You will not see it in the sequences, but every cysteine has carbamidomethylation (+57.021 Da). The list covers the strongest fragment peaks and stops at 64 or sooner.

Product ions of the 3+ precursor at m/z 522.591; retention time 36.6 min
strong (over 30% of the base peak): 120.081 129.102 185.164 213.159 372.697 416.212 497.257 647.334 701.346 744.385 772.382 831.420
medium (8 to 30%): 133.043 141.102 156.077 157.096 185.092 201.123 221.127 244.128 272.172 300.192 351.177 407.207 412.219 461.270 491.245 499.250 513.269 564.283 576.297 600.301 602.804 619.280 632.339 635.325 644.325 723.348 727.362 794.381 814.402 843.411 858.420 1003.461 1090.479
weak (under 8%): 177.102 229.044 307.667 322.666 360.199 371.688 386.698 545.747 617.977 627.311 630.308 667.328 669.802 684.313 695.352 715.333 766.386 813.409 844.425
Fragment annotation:
156.077: y1
497.257: y4
644.325: y5
322.666: y5++
701.346: y6
351.177: y6++
772.382: y7
386.698: y7++
1090.479: y10
545.747: y10++
619.280: y11++
669.802: y12++
723.348: b6
794.381: b7
684.313: y6-NH3
695.352: a6
766.386: a7
120.081: immonium F
133.043: immonium C(cam)
First choice: KVTFSCAAGFGQRH
Estimated probability: 99%
Mods: only the fixed ones | Formula: C68H104N22O19S | Theoretical neutral mass: 1564.7569 Da | Bonds covered: 9 of 13 | Source protein: Dynactin subunit 1 (DCTN1, Q14203) | Location: 1247-1260 | Precursor neutral mass: 1564.751 Da | Cleavage: one end was not made by the enzyme | Residues whose order the peaks leave open: K1-V2, S5-C6, G11-R13

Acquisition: The sample was taken from Homo sapiens. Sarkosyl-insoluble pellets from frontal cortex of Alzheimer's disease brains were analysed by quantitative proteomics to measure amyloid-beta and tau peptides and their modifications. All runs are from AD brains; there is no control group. Experimental condition: material: frontal cortex; clinical group: Alzheimer's disease. The peptides come from proteins digested with Lys-N. Instrument used: Orbitrap Eclipse. Fragmentation used: HCD.